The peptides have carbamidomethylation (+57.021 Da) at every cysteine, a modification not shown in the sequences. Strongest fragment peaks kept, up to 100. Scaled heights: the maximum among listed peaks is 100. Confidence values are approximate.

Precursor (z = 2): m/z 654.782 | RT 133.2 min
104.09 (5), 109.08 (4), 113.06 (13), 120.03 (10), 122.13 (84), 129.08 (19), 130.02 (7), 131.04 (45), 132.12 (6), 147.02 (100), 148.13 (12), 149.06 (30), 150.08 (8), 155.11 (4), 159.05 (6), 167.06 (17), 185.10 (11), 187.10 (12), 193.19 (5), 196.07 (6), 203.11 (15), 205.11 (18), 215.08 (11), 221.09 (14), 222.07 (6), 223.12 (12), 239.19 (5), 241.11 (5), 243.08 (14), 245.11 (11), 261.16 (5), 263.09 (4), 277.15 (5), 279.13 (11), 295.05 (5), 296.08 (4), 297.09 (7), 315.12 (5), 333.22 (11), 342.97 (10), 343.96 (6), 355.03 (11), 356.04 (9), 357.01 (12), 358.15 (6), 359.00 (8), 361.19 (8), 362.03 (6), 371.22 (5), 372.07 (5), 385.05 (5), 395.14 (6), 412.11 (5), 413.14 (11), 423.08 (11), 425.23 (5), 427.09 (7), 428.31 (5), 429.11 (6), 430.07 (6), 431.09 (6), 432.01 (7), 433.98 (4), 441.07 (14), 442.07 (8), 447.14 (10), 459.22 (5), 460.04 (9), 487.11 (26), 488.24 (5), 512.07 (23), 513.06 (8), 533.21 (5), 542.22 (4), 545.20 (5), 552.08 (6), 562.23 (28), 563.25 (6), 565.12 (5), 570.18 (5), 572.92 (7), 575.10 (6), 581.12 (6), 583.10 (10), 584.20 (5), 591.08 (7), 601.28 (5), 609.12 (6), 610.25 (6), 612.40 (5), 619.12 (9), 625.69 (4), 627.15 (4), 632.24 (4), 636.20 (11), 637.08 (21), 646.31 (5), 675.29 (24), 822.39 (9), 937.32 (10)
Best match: (-17.03)-QMEDFLDNWK (confidence 99%)
Chemical formula: C59H81N13O19S
Calculated mass: 1307.5492 Da
Matched intensity: 30%
Backbone bonds with an ion: 8 of 9
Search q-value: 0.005
Protein match: E3 ubiquitin-protein ligase RNF213 (Rnf213, E9Q555)
Location: 1641-1650
Protein's organism: Mus musculus
Precursor neutral mass: 1307.549 Da
Residues whose order the peaks leave open: Q1-M2
Interpreted peaks: y1 (147.02) | y4 (562.23) | b4 (487.11) | y5 (675.29) | y1-H2O (129.08) | b2 (243.08) | y2 (333.22) | b3-NH3 (355.03) | a2 (215.08) | y3 (447.14) | y7 (937.32) | Imm-F (120.03) | y6 (822.39) | Imm-W (159.05) | y4 13C (563.25) | b3 (372.07) | b4 13C (488.24) | y4-NH3 (545.20) | y2-H2O (315.12) | a4 (459.22) | Imm-M (104.09)

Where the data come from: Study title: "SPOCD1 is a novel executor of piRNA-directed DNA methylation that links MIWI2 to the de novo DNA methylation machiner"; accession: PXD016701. Source species: Mus musculus. Sample conditions: material: foetal testis; time: embryonic day 16.5; genotype: Spocd1 HA-tagged (Spocd1HA/+); treatment: benzonase; extract: anti-HA immunoprecipitation. The peptides result from digestion with trypsin. How were the spectra acquired? On Orbitrap Fusion Lumos, using HCD. MS2 resolution: low (0.5 m/z tolerance).